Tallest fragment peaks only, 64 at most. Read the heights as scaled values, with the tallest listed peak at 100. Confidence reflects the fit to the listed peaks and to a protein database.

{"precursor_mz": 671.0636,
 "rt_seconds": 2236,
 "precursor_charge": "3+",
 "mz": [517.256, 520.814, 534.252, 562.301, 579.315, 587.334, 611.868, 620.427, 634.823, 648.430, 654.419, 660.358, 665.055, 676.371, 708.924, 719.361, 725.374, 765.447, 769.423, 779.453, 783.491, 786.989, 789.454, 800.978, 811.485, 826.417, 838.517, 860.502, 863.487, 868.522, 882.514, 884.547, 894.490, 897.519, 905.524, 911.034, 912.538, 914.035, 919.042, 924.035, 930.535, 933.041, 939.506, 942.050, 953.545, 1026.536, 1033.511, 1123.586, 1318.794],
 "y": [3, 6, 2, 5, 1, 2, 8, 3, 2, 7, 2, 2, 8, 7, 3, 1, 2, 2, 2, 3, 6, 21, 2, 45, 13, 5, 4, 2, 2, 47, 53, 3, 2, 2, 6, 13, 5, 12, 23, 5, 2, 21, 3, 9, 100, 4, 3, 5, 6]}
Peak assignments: y5+ (579.315); y6+ (676.371); y7+ (789.454); y10++ (587.334); y16++ (914.035); b8+ (838.517); b9+ (953.545); b11++ (611.868); b15++ (800.978); b16++ (882.514); b17++ (933.041); y9-H2O++ (520.814); y16-NH3++ (905.524); b12-NH3+ (1318.794); b17-H2O++ (924.035); p-H2O+++ (665.055)
Proposed peptides:
1. ALAALRLEDLRIPPAYTK | 99%
Modifications: none | Elemental formula: C92H155N25O25 | Calculated monoisotopic mass: 2010.1626 Da | Precursor error: +3.2 ppm | Intensity explained: 57% | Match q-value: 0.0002 | Order not fixed by the main ion series: A1-L2, A3-E8, L10-R11, P14-A15

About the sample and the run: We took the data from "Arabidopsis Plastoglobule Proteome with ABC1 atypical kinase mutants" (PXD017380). Sample organism: Arabidopsis thaliana. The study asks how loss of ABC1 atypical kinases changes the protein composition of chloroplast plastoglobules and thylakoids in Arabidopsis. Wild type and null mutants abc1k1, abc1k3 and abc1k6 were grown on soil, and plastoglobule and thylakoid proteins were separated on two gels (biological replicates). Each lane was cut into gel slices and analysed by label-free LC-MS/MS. Sample details: strain: Col-0; time: 2.5 weeks growth; medium: soil, 16 hour photoperiod. The proteins were cleaved with trypsin. Note that the instrument was Q Exactive.